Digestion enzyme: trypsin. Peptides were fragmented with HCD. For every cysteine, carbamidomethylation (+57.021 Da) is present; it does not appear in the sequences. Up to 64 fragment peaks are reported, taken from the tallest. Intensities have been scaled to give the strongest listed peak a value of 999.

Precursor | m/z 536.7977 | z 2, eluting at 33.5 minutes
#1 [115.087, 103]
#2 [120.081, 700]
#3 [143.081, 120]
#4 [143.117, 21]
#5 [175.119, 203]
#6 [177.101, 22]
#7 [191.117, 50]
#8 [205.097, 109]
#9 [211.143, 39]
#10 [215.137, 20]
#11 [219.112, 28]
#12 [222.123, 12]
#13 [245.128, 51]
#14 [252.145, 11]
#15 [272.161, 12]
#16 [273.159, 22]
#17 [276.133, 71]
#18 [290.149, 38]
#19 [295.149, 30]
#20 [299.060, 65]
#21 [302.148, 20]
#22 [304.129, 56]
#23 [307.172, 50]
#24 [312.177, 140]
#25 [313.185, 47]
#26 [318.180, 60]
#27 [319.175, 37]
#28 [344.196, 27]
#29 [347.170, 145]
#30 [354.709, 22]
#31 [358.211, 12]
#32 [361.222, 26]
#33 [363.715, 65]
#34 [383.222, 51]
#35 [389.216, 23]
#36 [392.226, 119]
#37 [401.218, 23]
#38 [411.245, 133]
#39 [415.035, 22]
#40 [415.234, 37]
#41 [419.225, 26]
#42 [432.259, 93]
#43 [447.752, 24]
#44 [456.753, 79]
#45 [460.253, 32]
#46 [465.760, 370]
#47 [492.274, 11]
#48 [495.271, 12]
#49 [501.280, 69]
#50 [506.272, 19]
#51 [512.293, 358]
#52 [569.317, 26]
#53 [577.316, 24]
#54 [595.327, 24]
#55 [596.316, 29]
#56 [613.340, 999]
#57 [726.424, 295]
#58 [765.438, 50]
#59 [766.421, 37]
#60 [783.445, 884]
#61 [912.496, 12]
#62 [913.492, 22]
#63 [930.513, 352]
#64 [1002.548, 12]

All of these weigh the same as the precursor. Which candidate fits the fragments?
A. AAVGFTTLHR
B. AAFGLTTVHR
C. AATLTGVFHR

(B)
b and y ion matches: 6 for A, 17 for B and 7 for C.

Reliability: near certain
Annotated peaks: 175.119: y(1) +R, 312.177: y(2) +H, 411.245: y(3) +V, 512.293: y(4) +T, 613.340: y(5) +T, 307.172: y(5)++, 726.424: y(6) +L, 363.715: y(6)++, 783.445: y(7) +G, 392.226: y(7)++, 930.513: y(8) +F, 465.760: y(8)++, 501.280: y(9)++ +A, 143.081: b(2) +AA, 290.149: b(3) +F, 347.170: b(4) +G, 460.253: b(5) +L, 295.149: y(2)-NH3, 495.271: y(4)-NH3, 595.327: y(5)-H2O, 596.316: y(5)-NH3, 354.709: y(6)-H2O++, 765.438: y(7)-H2O, 766.421: y(7)-NH3, 383.222: y(7)-H2O++, 912.496: y(8)-H2O, 913.492: y(8)-NH3, 456.753: y(8)-H2O++, 492.274: y(9)-H2O++, 115.087: a(2), 319.175: a(4), 432.259: a(5), 177.101: FG-CO internal, 191.117: AF-CO internal, 205.097: FG internal, 215.137: LT internal, 219.112: AF internal, 272.161: GLT internal, 276.133: AFG internal, 318.180: FGL internal, 389.216: AFGL internal, 419.225: FGLT internal, 120.081: imm. F